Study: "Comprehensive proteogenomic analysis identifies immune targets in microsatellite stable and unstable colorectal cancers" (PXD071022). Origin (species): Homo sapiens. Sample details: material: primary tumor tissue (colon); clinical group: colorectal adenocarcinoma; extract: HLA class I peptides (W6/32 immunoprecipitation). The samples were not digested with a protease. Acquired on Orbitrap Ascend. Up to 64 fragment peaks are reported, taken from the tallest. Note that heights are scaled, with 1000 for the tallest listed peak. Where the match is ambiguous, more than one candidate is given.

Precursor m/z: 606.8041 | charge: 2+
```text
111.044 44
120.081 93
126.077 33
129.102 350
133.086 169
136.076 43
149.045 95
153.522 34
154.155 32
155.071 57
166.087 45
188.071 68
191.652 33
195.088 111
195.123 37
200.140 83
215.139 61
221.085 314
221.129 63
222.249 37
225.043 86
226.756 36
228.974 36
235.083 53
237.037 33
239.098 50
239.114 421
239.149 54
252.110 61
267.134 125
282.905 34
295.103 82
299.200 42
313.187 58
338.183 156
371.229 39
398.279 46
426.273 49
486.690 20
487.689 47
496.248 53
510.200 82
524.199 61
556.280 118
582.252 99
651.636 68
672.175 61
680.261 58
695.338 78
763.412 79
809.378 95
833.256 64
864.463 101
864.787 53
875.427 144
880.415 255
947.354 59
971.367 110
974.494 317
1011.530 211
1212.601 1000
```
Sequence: THVEDLNAKW, probability 99%
Chemical formula: C54H81N15O17 | Bond coverage: 7 of 9 | Protein: TNFAIP3-interacting protein 2 (TNIP2, Q8NFZ5) | Organism: Homo sapiens | Measured neutral mass: 1211.594 Da | Order taken from the database: E4-D5, K9-W10
Annotated peaks: 1212.60 -> precursor, 239.11 -> b2, 974.49 -> y8, 880.42 -> b8, 338.18 -> b3, 875.43 -> y7, 556.28 -> y9(2+), 582.25 -> b5, 809.38 -> b7, 695.34 -> b6, 496.25 -> b9-NH3(2+)